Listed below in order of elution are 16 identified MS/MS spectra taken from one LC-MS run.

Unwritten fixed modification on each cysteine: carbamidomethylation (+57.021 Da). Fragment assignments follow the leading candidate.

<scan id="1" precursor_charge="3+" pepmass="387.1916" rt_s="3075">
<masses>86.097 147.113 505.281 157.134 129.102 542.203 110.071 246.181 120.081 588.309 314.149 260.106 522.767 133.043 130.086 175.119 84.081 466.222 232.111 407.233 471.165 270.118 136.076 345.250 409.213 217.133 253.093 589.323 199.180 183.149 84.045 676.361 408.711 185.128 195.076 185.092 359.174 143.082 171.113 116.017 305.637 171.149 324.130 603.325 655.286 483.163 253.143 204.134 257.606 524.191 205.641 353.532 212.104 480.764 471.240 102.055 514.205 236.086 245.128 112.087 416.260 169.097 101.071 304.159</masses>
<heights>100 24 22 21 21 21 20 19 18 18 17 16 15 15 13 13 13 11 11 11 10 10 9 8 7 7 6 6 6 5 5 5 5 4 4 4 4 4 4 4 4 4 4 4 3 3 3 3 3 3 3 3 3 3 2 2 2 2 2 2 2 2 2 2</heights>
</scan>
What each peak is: 147.113 y1 | 246.181 y2 | 345.250 y3 | 505.281 y4 | 253.143 y4++ | 471.165 b4 | 236.086 b4++ | 542.203 b5 | 655.286 b6 | 129.102 y1-H2O | 130.086 y1-NH3 | 524.191 b5-H2O | 514.205 a5 | 157.134 internal-AI-CO | 185.128 internal-AI | 232.111 internal-CV-CO | 253.093 internal-HD | 260.106 internal-CV | 324.130 internal-HDA | 359.174 internal-CVV | 84.081 K-NH3 immonium | 86.097 L/I immonium | 110.071 H immonium | 133.043 C(cam) immonium
Rank 1: SMHDAICVVK (0.99)
Chemical formula: C48H82N14O15S2
Matched intensity: 61%
Backbone bonds with an ion: 6 of 9

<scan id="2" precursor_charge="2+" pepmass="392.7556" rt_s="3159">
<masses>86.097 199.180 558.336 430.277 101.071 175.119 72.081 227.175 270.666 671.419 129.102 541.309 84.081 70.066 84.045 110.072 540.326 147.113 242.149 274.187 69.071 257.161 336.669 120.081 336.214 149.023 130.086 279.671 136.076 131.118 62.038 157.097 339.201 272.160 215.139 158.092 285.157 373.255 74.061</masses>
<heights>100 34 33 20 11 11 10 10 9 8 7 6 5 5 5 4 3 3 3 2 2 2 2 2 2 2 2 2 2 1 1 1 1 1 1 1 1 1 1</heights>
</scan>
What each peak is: 175.119 y1 | 274.187 y2 | 373.255 y3 | 430.277 y4 | 558.336 y5 | 279.671 y5++ | 671.419 y6 | 336.214 y6++ | 227.175 b2 | 158.092 y1-NH3 | 257.161 y2-NH3 | 541.309 y5-NH3 | 199.180 a2 | 129.102 internal-GV-CO | 157.097 internal-GV | 242.149 internal-LQ | 285.157 internal-QGV | 72.081 V immonium | 84.045 Q-NH3 immonium | 86.097 L/I immonium | 101.071 Q immonium
Rank 1: ILQGVVR (0.85); alternatively LLQGVVR (0.15)
Leucine and isoleucine cannot be told apart here.
Chemical formula: C35H65N11O9
Matched intensity: 85%
Backbone bonds with an ion: 6 of 6

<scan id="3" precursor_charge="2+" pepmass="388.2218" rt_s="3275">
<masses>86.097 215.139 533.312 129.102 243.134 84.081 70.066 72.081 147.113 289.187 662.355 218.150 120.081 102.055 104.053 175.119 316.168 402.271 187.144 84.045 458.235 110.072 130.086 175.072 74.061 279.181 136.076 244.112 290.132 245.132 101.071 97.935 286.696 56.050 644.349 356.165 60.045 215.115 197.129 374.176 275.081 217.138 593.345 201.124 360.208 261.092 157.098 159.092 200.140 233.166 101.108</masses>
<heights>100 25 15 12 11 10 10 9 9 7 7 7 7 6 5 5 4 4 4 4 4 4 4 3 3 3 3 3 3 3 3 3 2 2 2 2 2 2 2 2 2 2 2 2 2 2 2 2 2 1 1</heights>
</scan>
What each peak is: 147.113 y1 | 218.150 y2 | 289.187 y3 | 402.271 y4 | 533.312 y5 | 662.355 y6 | 243.134 b2 | 374.176 b3 | 129.102 y1-H2O | 130.086 y1-NH3 | 200.140 y2-H2O | 201.124 y2-NH3 | 644.349 y6-H2O | 356.165 b3-H2O | 215.139 a2 | 217.138 internal-ML-CO | 245.132 internal-ML | 261.092 internal-EM | 316.168 internal-MLA | 84.045 E-H2O immonium | 84.081 K-NH3 immonium | 86.097 L/I immonium | 101.108 K immonium | 102.055 E immonium | 104.053 M immonium
Rank 1: LEMLAAK (0.99)
Chemical formula: C34H62N8O10S
Matched intensity: 75%
Backbone bonds with an ion: 6 of 6

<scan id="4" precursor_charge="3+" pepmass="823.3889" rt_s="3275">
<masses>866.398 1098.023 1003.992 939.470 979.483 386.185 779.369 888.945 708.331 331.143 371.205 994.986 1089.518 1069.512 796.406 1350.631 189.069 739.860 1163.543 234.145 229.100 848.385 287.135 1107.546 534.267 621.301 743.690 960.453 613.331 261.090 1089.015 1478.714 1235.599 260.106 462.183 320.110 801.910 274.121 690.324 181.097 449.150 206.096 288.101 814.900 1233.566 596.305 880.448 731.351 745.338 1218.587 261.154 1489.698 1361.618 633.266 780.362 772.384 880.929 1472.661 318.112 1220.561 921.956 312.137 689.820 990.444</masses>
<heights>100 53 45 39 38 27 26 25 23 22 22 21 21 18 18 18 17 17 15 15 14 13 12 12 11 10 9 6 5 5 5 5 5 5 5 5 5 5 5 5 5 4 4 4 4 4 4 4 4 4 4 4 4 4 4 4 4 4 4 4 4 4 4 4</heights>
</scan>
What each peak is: 234.145 y2 | 371.205 y3 | 534.267 y4 | 621.301 y5 | 708.331 y6 | 779.369 y7 | 866.398 y8 | 979.483 y9 | 1107.546 y10 | 1235.599 y11 | 1350.631 y12 | 1478.714 y13 | 739.860 y13++ | 796.406 y14++ | 888.945 y16++ | 939.470 y17++ | 1003.992 y18++ | 1069.512 y19++ | 1098.023 y20++ | 1163.543 y21++ | 274.121 b3 | 331.143 b4 | 462.183 b5 | 990.444 b10 | 1233.566 b12 | 1361.618 b13 | 745.338 b14++ | 690.324 y6-H2O | 848.385 y8-H2O | 731.351 y13-NH3++ | 994.986 y18-H2O++ | 1089.015 y20-H2O++ | 1472.661 b14-NH3 | 189.069 internal-MG | 260.106 internal-AMG | 261.090 internal-ME | 287.135 internal-TGQ | 318.112 internal-GME | 320.110 internal-MGM | 449.150 internal-MGME
Rank 1: AAMGMETGQIKDQQISASSYHSK (0.99)
Chemical formula: C102H166N30O37S2
Matched intensity: 81%
Backbone bonds with an ion: 19 of 22

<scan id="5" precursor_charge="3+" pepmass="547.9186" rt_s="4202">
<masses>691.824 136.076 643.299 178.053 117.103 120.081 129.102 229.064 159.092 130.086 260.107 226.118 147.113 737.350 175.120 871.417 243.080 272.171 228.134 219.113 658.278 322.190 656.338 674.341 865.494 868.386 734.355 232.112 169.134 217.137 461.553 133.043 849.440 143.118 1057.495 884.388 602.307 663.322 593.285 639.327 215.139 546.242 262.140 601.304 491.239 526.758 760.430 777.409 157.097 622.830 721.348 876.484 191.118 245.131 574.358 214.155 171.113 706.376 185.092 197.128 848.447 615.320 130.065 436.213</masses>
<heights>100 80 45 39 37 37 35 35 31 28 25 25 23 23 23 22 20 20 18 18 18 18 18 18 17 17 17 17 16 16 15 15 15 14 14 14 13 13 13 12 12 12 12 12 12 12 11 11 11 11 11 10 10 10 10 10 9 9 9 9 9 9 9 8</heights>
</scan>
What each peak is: 175.120 y1 | 663.322 y5 | 734.355 y6 | 871.417 y7 | 436.213 y7++ | 1057.495 y8 | 643.299 y10++ | 691.824 y11++ | 461.553 y11+++ | 260.107 b2 | 232.112 a2 | 133.043 C(cam) immonium | 159.092 W immonium
Rank 1: VCPPMWHASQWSR (0.99)
Chemical formula: C73H104N22O18S2
Matched intensity: 28%
Backbone bonds with an ion: 7 of 12

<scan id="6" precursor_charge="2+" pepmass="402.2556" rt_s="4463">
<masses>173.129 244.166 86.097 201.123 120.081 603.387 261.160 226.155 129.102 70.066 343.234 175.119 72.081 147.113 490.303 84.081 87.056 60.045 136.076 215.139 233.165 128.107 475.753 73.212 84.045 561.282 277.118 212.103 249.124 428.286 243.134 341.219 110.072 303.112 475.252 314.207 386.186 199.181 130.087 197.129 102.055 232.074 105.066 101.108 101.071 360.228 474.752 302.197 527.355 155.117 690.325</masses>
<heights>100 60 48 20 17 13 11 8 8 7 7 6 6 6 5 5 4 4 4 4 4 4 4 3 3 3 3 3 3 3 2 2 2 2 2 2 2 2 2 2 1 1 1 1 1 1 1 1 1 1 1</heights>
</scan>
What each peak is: 147.113 y1 | 244.166 y2 | 343.234 y3 | 490.303 y4 | 603.387 y5 | 302.197 y5++ | 201.123 b2 | 314.207 b3 | 129.102 y1-H2O | 130.087 y1-NH3 | 226.155 y2-H2O | 60.045 a1 | 173.129 a2 | 197.129 internal-VP | 233.165 internal-LF-CO | 261.160 internal-LF | 360.228 internal-LFV | 70.066 P immonium | 72.081 V immonium | 84.081 K-NH3 immonium | 86.097 L/I immonium | 101.108 K immonium | 120.081 F immonium
Rank 1: SILFVPK (0.99)
Chemical formula: C40H66N8O9
Matched intensity: 83%
Backbone bonds with an ion: 5 of 6

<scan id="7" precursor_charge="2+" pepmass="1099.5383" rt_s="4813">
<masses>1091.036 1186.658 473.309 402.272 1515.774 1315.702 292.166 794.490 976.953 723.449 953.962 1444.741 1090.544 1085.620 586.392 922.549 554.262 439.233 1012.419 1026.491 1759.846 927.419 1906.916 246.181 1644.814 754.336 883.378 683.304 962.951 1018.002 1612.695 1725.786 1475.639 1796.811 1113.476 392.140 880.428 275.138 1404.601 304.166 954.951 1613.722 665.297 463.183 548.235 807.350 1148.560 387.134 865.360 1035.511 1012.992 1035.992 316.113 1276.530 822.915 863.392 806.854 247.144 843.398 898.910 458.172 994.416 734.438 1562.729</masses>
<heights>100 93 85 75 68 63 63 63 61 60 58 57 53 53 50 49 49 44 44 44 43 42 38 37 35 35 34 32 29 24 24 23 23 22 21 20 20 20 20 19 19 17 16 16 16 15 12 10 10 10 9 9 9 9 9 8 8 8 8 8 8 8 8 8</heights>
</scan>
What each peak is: 246.181 y2 | 402.272 y4 | 473.309 y5 | 586.392 y6 | 723.449 y7 | 794.490 y8 | 922.549 y9 | 1085.620 y10 | 1186.658 y11 | 1315.702 y12 | 1444.741 y13 | 1515.774 y14 | 1644.814 y15 | 822.915 y15++ | 1759.846 y16 | 880.428 y16++ | 1906.916 y17 | 953.962 y17++ | 1018.002 y18++ | 292.166 b2 | 439.233 b3 | 554.262 b4 | 683.304 b5 | 754.336 b6 | 883.378 b7 | 1012.419 b8 | 1113.476 b9 | 1276.530 b10 | 1404.601 b11 | 1475.639 b12 | 1612.695 b13 | 806.854 b13++ | 1725.786 b14 | 863.392 b14++ | 1796.811 b15 | 898.910 b15++ | 927.419 b16++ | 976.953 b17++ | 1026.491 b18++ | 275.138 b2-NH3 | 665.297 b5-H2O | 994.416 b8-H2O | 548.235 b9-H2O++ | 1090.544 precursor-H2O++ | 1091.036 precursor-NH3++ | 316.113 internal-DEA | 463.183 internal-FDEA | 807.350 b13++ isotope
Rank 1: YKFDEAEETYQAHLAGVVK (0.99)
Chemical formula: C100H148N24O32
Matched intensity: 90%
Backbone bonds with an ion: 18 of 18

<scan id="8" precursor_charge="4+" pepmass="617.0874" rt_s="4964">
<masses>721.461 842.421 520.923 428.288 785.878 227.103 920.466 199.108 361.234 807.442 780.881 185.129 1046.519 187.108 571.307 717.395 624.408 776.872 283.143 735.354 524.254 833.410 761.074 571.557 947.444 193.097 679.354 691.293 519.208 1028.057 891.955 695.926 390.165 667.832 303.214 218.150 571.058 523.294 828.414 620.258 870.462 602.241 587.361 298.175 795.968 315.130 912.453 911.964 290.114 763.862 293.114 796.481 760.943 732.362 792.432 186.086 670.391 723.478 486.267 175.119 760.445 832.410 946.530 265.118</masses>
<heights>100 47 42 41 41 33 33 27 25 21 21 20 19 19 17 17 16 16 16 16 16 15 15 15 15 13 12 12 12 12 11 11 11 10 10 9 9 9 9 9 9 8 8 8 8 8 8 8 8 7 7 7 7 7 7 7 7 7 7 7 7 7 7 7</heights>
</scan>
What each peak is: 218.150 y2 | 428.288 y4 | 624.408 y6 | 721.461 y7 | 361.234 y7++ | 695.926 y13++ | 760.445 y14++ | 795.968 y15++ | 946.530 y18++ | 1028.057 y19++ | 761.074 y21+++ | 571.058 y21++++ | 185.129 b2 | 390.165 internal-PEY | 486.267 internal-KKND | 519.208 internal-PEYE | 620.258 internal-PEYET | 691.293 internal-PEYETA | 571.307 y21++++ isotope | 571.557 y21++++ 2nd isotope | 760.943 y14++ isotope
Rank 1: LAPEYETAAEALKKNDPPVPLAK (0.90)
Chemical formula: C112H181N27O35
Matched intensity: 37%
Backbone bonds with an ion: 10 of 22

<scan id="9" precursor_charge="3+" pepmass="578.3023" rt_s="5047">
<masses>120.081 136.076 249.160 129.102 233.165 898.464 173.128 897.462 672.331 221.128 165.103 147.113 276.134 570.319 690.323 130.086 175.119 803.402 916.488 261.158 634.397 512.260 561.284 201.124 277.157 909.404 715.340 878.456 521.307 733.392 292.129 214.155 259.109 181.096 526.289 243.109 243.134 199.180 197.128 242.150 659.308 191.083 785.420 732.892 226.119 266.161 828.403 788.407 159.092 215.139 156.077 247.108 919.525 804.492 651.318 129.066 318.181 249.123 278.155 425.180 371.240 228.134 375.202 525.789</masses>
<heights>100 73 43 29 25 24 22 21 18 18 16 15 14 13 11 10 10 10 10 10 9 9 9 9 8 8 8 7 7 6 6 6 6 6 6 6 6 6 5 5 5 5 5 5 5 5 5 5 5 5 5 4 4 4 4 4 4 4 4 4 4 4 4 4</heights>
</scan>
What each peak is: 147.113 y1 | 521.307 y4 | 261.158 y4++ | 634.397 y5 | 804.492 y7 | 201.124 b2 | 129.102 y1-H2O | 130.086 y1-NH3 | 173.128 a2 | 375.202 internal-INF | 120.081 F immonium
Rank 1: VTSHDSSTNGLINFIK (0.90)
Chemical formula: C75H121N21O26
Matched intensity: 30%
Backbone bonds with an ion: 5 of 15

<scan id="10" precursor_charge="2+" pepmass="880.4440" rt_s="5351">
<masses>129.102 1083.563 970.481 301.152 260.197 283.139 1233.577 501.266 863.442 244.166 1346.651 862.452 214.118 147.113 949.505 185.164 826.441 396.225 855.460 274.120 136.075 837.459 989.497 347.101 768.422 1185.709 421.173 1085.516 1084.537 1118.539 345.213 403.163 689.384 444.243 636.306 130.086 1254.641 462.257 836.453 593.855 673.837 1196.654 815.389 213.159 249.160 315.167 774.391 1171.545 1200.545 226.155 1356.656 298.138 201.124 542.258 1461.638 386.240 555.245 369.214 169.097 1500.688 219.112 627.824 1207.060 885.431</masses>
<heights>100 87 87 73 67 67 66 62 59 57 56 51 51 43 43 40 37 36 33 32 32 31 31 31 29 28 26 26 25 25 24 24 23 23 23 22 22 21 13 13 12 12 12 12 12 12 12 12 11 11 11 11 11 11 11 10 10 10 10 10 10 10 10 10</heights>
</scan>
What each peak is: 147.113 y1 | 260.197 y2 | 462.257 y4 | 689.384 y6 | 826.441 y7 | 989.497 y8 | 1118.539 y9 | 1233.577 y10 | 1346.651 y11 | 673.837 y11++ | 214.118 b2 | 301.152 b3 | 1500.688 b13 | 129.102 y1-H2O | 130.086 y1-NH3 | 444.243 y4-H2O | 283.139 b3-H2O | 396.225 b4-H2O | 315.167 internal-NSI | 136.075 Y immonium
Rank 1: VNSIIDEYHNISDLK (0.99)
Chemical formula: C77H122N20O27
Matched intensity: 42%
Backbone bonds with an ion: 11 of 14

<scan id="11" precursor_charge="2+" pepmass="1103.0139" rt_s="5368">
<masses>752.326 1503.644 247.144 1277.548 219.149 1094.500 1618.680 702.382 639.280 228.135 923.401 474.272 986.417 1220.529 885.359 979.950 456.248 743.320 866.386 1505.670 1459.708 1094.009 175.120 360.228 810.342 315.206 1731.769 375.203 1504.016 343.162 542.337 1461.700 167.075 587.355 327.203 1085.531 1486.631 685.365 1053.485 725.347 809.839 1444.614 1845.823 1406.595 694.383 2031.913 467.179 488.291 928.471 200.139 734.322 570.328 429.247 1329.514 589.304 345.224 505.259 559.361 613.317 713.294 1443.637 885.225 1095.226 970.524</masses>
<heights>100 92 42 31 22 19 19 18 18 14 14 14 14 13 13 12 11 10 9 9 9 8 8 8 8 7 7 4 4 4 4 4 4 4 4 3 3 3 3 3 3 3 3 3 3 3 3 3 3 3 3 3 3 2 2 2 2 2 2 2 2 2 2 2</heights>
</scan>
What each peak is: 175.120 y1 | 345.224 y3 | 505.259 y4 | 725.347 y6 | 885.359 y7 | 986.417 y8 | 1220.529 y10 | 1277.548 y11 | 639.280 y11++ | 1406.595 y12 | 1503.644 y13 | 752.326 y13++ | 1618.680 y14 | 809.839 y14++ | 1731.769 y15 | 866.386 y15++ | 1845.823 y16 | 923.401 y16++ | 979.950 y17++ | 1053.485 y18++ | 247.144 b2 | 360.228 b3 | 474.272 b4 | 587.355 b5 | 702.382 b6 | 928.471 b8 | 1486.631 y13-NH3 | 743.320 y13-H2O++ | 570.328 b5-NH3 | 685.365 b6-NH3 | 219.149 a2 | 559.361 a5 | 1094.009 precursor-H2O++ | 1094.500 precursor-NH3++ | 200.139 internal-IN-CO | 228.135 internal-IN | 343.162 internal-NLD | 375.203 internal-FIN | 456.248 internal-INLD
Rank 1: VFINLDPEGPHTCGYCGLR (0.99)
Chemical formula: C96H145N27O29S2
Matched intensity: 86%
Backbone bonds with an ion: 15 of 18

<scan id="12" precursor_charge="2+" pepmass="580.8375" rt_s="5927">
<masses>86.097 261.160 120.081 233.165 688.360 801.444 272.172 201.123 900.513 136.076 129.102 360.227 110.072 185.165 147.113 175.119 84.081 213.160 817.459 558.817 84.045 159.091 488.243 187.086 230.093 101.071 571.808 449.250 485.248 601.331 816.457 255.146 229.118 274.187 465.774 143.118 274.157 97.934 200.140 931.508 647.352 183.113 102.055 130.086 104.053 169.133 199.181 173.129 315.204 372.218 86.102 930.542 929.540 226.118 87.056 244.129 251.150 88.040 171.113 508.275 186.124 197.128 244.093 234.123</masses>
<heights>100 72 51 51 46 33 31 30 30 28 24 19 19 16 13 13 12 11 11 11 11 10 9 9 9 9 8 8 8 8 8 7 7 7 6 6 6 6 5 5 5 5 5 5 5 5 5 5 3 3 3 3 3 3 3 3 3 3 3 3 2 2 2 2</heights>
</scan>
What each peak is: 175.119 y1 | 272.172 y2 | 488.243 y4 | 601.331 y5 | 688.360 y6 | 801.444 y7 | 900.513 y8 | 261.160 b2 | 360.227 b3 | 255.146 y2-NH3 | 233.165 a2 | 173.129 internal-IS-CO | 183.113 internal-IS-H2O | 185.165 internal-VI-CO | 201.123 internal-IS | 213.160 internal-VI | 84.045 E-H2O immonium | 86.097 L/I immonium | 102.055 E immonium | 120.081 F immonium
Rank 1: LFVISLSEPR (0.99)
Chemical formula: C54H89N13O15
Matched intensity: 65%
Backbone bonds with an ion: 7 of 9

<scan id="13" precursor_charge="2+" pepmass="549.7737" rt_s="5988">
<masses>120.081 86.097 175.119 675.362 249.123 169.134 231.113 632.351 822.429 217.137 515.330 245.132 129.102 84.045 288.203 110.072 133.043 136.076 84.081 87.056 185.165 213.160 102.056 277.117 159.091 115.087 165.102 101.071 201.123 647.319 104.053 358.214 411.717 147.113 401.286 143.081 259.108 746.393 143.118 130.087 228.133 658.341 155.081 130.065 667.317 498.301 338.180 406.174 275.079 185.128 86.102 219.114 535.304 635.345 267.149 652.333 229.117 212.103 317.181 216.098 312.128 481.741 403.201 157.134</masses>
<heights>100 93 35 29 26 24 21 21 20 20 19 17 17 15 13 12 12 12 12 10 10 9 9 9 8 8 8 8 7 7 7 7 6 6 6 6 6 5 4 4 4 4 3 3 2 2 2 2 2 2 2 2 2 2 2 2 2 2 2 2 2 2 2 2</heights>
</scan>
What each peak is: 175.119 y1 | 288.203 y2 | 401.286 y3 | 515.330 y4 | 675.362 y5 | 338.180 y5++ | 822.429 y6 | 411.717 y6++ | 277.117 b2 | 498.301 y4-NH3 | 658.341 y5-NH3 | 403.201 y6-NH3++ | 259.108 b2-H2O | 406.174 b3-H2O | 102.056 a1 | 249.123 a2 | 228.133 internal-NL | 275.079 internal-CN | 84.045 E-H2O immonium | 86.097 L/I immonium | 87.056 N immonium | 120.081 F immonium | 133.043 C(cam) immonium
Rank 1: EFFCNLLR (0.99)
Chemical formula: C50H75N13O13S
Matched intensity: 59%
Backbone bonds with an ion: 6 of 7

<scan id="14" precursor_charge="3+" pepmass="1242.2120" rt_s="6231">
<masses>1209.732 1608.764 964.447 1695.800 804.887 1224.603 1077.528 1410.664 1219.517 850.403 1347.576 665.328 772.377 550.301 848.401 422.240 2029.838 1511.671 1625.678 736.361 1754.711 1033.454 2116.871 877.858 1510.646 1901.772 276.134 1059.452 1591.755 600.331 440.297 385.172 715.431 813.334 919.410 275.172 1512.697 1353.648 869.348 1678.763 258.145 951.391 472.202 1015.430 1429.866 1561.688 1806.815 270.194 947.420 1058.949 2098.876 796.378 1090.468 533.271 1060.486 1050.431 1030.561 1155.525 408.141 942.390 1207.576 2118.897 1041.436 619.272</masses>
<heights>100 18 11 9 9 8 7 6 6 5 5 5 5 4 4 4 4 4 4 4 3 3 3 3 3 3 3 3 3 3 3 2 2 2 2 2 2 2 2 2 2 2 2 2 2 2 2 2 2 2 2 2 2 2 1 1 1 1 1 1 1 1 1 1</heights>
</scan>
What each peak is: 275.172 y2 | 422.240 y3 | 550.301 y4 | 665.328 y5 | 736.361 y6 | 850.403 y7 | 964.447 y8 | 1077.528 y9 | 1224.603 y10 | 1353.648 y11 | 1410.664 y12 | 1608.764 y14 | 804.887 y14++ | 1695.800 y15 | 848.401 y15++ | 270.194 b2 | 440.297 b4 | 600.331 b5 | 772.377 b7 | 919.410 b8 | 1033.454 b9 | 1090.468 b10 | 1219.517 b11 | 1347.576 b12 | 1510.646 b13 | 1625.678 b14 | 813.334 b14++ | 1754.711 b15 | 877.858 b15++ | 1901.772 b16 | 951.391 b16++ | 2029.838 b17 | 1015.430 b17++ | 2116.871 b18 | 1058.949 b18++ | 258.145 y2-NH3 | 533.271 y4-NH3 | 947.420 y8-NH3 | 1207.576 y10-NH3 | 1591.755 y14-NH3 | 796.378 y14-NH3++ | 1678.763 y15-NH3 | 1806.815 y16-NH3 | 1155.525 b11-CH4SO | 869.348 b15-NH3++ | 942.390 b16-H2O++ | 2098.876 b18-H2O | 1050.431 b18-NH3++ | 276.134 internal-FQ | 385.172 internal-PTGE | 408.141 internal-YDE | 1059.452 b18++ isotope
Rank 1: LRGLCGDM[Oxidation]NGEQYDEFQSPTGEFLNNADQFQK (0.99)
Chemical formula: C158H234N44O57S2
Matched intensity: 61%
Backbone bonds with an ion: 26 of 31

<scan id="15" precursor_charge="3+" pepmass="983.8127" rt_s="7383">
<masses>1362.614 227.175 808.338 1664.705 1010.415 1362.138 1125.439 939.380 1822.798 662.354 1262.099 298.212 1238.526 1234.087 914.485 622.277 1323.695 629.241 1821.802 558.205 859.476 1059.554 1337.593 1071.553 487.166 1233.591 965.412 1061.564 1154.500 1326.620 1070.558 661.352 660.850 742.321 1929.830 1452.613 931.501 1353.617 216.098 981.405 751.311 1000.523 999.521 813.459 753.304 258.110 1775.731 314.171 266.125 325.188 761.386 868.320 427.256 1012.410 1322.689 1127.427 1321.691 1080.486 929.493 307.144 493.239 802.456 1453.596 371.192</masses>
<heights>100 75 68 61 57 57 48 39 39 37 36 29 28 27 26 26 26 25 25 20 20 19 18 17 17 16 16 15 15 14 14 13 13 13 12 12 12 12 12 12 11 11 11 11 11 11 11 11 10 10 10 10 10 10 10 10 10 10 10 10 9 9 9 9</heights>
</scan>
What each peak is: 622.277 y4 | 751.311 y5 | 808.338 y6 | 939.380 y7 | 1010.415 y8 | 1125.439 y9 | 1238.526 y10 | 1337.593 y11 | 1452.613 y12 | 1664.705 y14 | 1929.830 y16 | 965.412 y16++ | 1233.591 y21++ | 1262.099 y22++ | 1326.620 y23++ | 1362.138 y24++ | 227.175 b2 | 298.212 b3 | 427.256 b4 | 1071.553 b20++ | 1775.731 y15-NH3 | 1353.617 y24-NH3++ | 258.110 internal-AEG | 266.125 internal-HQ | 314.171 internal-IAE | 325.188 internal-PNL | 371.192 internal-IAEG | 1234.087 y21++ isotope
Rank 1: IIAEGPNLVIHQPDDVLDAMGEWCTR (0.99)
Chemical formula: C128H201N35O41S2
Matched intensity: 54%
Backbone bonds with an ion: 15 of 25

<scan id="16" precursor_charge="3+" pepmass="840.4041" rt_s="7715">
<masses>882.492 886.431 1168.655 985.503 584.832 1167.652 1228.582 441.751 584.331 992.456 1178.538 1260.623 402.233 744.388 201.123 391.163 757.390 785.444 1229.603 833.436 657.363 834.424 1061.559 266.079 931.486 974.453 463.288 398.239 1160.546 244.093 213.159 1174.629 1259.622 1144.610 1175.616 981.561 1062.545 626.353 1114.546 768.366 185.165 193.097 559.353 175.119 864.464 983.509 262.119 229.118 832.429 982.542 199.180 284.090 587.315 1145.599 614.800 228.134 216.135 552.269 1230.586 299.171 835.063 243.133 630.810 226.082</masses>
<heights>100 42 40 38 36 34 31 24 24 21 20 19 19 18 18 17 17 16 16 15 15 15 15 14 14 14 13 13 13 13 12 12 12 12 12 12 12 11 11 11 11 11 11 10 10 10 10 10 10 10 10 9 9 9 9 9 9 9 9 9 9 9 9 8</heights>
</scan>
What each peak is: 463.288 y4 | 626.353 y5 | 757.390 y6 | 886.431 y7 | 985.503 y8 | 1114.546 y9 | 1228.582 y10 | 614.800 y10++ | 992.456 b8 | 1178.538 b9 | 974.453 b8-H2O
Rank 1: ETFDKLEEWLNEVEMYSTKK (0.90)
Chemical formula: C113H171N25O38S
Matched intensity: 22%
Backbone bonds with an ion: 9 of 19

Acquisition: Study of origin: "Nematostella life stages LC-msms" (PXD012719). The sample was taken from Nematostella vectensis. Digestion protease: trypsin. Instrument: Q Exactive, HCD.